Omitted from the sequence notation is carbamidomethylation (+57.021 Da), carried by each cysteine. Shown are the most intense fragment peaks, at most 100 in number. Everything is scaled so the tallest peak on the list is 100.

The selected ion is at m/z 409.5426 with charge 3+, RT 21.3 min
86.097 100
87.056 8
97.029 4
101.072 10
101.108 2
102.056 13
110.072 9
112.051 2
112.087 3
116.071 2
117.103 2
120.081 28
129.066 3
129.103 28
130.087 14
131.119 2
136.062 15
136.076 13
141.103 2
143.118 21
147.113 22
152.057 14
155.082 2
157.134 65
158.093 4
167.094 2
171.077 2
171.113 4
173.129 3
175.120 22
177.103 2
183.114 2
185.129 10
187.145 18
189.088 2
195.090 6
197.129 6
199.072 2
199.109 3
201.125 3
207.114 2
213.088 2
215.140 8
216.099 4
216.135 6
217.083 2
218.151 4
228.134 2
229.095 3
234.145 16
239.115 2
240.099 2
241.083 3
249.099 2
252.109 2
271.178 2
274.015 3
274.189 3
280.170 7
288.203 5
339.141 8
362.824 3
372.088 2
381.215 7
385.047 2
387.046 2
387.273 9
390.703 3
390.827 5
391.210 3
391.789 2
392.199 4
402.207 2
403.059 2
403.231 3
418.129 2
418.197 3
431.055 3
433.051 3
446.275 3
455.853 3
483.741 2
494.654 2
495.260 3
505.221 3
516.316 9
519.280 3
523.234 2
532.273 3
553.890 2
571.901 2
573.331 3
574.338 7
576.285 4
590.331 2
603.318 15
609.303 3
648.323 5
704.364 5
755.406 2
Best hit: GHGSPSTSEVLR (secure)
PTMs: none
Theoretical neutral mass: 1225.6051 Da
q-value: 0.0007
Organism: Homo sapiens
Observed mass: 1225.606 Da
Fragment annotation:
m/z 86.097: Imm-L/I
m/z 175.120: y_1
m/z 102.056: Imm-E
m/z 387.273: y_3
m/z 110.072: Imm-H
m/z 516.316: y_4
m/z 339.141: b_4
m/z 195.090: b_2
m/z 288.203: y_2
m/z 576.285: y_11-H2O++
m/z 158.093: y_1-NH3
m/z 112.087: Imm-R-NH3
m/z 505.221: b_6-H2O
m/z 271.178: y_2-NH3
m/z 523.234: b_6
m/z 167.094: a_2
m/z 252.109: b_3

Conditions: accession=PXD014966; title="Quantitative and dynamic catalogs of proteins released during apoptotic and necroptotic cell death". Organism(s): Homo sapiens. Recorded for this sample: treatment: vehicle (DMSO); time: 7 h; method: label-free. Proteins were cut into peptides with trypsin. MS/MS fragmentation: HCD.